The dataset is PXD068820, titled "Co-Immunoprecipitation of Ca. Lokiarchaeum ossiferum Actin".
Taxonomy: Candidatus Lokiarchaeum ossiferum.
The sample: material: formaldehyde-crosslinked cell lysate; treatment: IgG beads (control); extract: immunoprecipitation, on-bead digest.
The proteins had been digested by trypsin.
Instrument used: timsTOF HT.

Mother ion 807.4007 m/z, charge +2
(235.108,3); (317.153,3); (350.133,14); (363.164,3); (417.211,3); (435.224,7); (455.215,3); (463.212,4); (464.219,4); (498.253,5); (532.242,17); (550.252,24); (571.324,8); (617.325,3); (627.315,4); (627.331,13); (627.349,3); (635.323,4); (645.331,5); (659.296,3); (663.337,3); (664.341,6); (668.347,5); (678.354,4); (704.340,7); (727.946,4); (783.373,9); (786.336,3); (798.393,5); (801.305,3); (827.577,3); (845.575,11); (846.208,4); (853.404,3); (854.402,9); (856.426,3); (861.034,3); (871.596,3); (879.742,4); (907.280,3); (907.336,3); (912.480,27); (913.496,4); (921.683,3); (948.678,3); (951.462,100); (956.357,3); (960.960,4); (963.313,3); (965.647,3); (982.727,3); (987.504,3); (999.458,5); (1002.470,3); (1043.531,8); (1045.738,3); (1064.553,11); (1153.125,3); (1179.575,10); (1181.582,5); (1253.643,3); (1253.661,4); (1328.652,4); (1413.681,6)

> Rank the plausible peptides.
SISFDLPADTLC(cam)FK, 99%

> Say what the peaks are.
[(668.347, "y5"), (783.373, "y6"), (951.462, "y8"), (1064.553, "y9"), (1179.575, "y10"), (1413.681, "y12"), (435.224, "b4"), (550.252, "b5"), (663.337, "b6"), (417.211, "b4-18"), (532.242, "b5-18"), (645.331, "b6-18"), (798.393, "precursor-18^2"), (235.108, "internal-SF")]

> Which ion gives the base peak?
The peak at m/z 951.462 is assigned to y8, which represents the last 8 residues (PADTLCFK), charge 1+.

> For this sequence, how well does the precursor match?
Error +3.8 ppm vs. calculated m/z 807.3976.